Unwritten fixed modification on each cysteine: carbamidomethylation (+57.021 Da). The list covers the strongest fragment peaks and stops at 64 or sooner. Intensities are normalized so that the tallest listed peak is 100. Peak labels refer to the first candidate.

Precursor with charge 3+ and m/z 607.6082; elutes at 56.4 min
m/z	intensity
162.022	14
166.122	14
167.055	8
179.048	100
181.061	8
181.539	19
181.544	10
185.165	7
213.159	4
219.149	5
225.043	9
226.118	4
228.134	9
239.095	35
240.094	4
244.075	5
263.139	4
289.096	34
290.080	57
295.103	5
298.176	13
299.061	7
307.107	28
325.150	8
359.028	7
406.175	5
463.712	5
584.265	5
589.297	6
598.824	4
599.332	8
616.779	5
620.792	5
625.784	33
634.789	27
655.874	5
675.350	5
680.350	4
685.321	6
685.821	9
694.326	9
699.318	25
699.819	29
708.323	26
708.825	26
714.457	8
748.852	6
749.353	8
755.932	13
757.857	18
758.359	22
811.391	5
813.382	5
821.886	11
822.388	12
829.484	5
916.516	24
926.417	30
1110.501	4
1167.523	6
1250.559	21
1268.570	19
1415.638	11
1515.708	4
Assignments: 179.048 y1, 226.118 int(PQ), 228.134 int(VQ), 289.096 y2-H2O, 290.080 y2-NH3, 307.107 y2, 406.175 y3, 463.712 b8^2, 584.265 b11^2, 589.297 int(PSGTFV), 625.784 b12-H2O^2, 634.789 b12^2, 680.350 b6, 699.318 b13-H2O^2, 699.819 b13-H2O^2 isotope, 708.323 b13^2, 708.825 b13^2 isotope, 748.852 b14-H2O^2, 749.353 b14-H2O^2 isotope, 757.857 b14^2, 758.359 b14^2 isotope, 811.391 b7, 821.886 b15^2, 822.388 b15^2 isotope, 926.417 b8, 1110.501 b10, 1167.523 b11, 1250.559 b12-H2O, 1268.570 b12, 1415.638 b13
Leading candidate: GPQLFHMDPSGTFVQC, very high, 99%
Mods: only the fixed ones; Intensity explained: 66%; Backbone bonds with an ion: 9 of 15; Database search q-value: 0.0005; Source protein: Proteasome subunit alpha type-5 (PSMA5, P28066); Location: 150-165; Observed mass: 1819.803 Da; Order not fixed by the main ion series: G1-H6, P9-S10

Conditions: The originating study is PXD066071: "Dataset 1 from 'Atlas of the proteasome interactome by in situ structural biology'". The biological source of the sample is Homo sapiens. Experimental condition: treatment: in situ SDA crosslinking with UV; fraction: SEC fraction 8. The protein sample was treated with trypsin for digestion. The mass spectrometer was Orbitrap Eclipse.